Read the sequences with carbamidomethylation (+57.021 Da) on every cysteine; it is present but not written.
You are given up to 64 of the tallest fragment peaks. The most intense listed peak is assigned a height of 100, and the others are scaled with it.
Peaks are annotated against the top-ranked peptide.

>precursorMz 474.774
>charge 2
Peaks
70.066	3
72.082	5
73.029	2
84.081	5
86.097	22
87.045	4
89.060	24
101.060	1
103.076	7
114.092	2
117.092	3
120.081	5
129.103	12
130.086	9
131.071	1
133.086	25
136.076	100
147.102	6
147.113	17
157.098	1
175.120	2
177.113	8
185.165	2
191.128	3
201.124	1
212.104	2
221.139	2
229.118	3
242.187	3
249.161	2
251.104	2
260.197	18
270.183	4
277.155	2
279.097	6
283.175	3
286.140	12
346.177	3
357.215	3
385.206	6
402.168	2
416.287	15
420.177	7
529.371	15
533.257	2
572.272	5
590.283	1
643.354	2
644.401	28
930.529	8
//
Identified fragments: {"Y immonium": 136.076, "y6": 644.401, "L/I immonium": 86.097, "y2": 260.197, "y1": 147.113, "y4": 416.287, "y5": 529.371, "internal DLG": 286.140, "y1-H2O": 129.103, "y1-NH3": 130.086, "b3": 420.177, "internal DLGV": 385.206, "internal YD": 279.097, "b5-H2O": 572.272, "V immonium": 72.082, "K-NH3 immonium": 84.081, "internal LGV": 270.183, "y2-H2O": 242.187, "internal DL": 229.118, "b3-H2O": 402.168, "a1": 114.092, "internal YD-CO": 251.104, "a2": 277.155, "b4": 533.257, "internal DL-CO": 201.124, "b5": 590.283, "internal GV": 157.098}
Proposed peptide: [Formyl]-LYDLGVLK
ID confidence: probable
PTMs: formylation on the N-terminus | Formula: C45H73N9O13 | Explained intensity: 72% | Backbone bonds with an ion: 6 of 7 | Protein match: catechol O-methyltransferase (SMACR_03043, A0A8S8ZNT0)

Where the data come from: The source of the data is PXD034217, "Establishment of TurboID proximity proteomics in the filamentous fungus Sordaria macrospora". The sample comes from Sordaria macrospora. The digest was prepared with trypsin. Instrument = Q Exactive HF. Peaks come from MaxQuant's processed lists, in which most multiply charged fragments are given as 1+.